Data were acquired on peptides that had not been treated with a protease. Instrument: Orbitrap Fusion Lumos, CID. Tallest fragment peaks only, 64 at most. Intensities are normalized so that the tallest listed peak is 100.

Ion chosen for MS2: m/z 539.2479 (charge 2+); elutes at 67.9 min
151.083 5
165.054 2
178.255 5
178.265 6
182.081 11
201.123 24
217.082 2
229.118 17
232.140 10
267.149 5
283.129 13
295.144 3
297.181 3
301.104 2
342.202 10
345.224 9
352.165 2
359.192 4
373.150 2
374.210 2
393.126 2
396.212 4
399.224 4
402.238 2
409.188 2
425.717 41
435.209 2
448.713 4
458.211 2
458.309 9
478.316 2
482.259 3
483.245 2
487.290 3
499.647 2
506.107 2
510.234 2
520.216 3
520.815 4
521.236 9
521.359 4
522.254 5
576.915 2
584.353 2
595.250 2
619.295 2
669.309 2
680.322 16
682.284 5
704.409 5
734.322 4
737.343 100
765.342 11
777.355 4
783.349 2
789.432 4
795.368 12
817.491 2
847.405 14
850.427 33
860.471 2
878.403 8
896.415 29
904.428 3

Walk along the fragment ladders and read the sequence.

The neutral mass is 1076.481 Da for the 2+ precursor at m/z 539.2479.

The y ladder begins at 19.018 (water plus a proton) and is read from the C-terminus:
y1 182.081: +163.063 = Y
y2 283.129: +101.048 = T
y3 396.212: +113.083 = L/I
y4 483.245: +87.033 = S
y ion 669.309: +186.064 = a gap, perhaps W, or A + D, or E + G
y ion 783.349: +114.040 = a mass that would fit N, or G + G
Remaining mass between the last y ion and MH+: 294.14 = a mass that would fit F + F

In the b series, reading runs from the N-terminus and begins at a proton (1.007):
b2 295.144: +294.137 = a mass that would fit F + F
b3 352.165: +57.021 = G
b4 409.188: +57.023 = G
b ion 595.250: +186.062 = a gap, perhaps W, or A + D, or E + G
b ion 682.284: +87.034 = S
b ion 795.368: +113.084 = L/I
b ion 896.415: +101.047 = T
From the last b ion to the whole peptide (MH+ - H2O): 163.06 = Y

Combined: <294.137>GG<186.062>SLTY. These steps give only the mass of each gap. Any L could be I.

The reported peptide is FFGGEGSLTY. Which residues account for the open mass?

Gap 294.137 -> FF (294.137)
Gap 186.062 -> EG (186.064)
Its calculated mass is 1076.481 Da, and the precursor gives 1076.481.

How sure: 99%
Identified fragments: 182.08 (y1); 283.13 (y2); 396.21 (y3); 483.25 (y4); 669.31 (y6); 783.35 (y8); 295.14 (b2); 352.17 (b3); 409.19 (b4); 595.25 (b6); 682.28 (b7); 795.37 (b8); 896.42 (b9); 522.25 (y5-H2O); 765.34 (y8-H2O); 520.22 (b5-H2O); 777.36 (b8-H2O); 878.40 (b9-H2O); 267.15 (a2); 359.19 (internal-GSLT)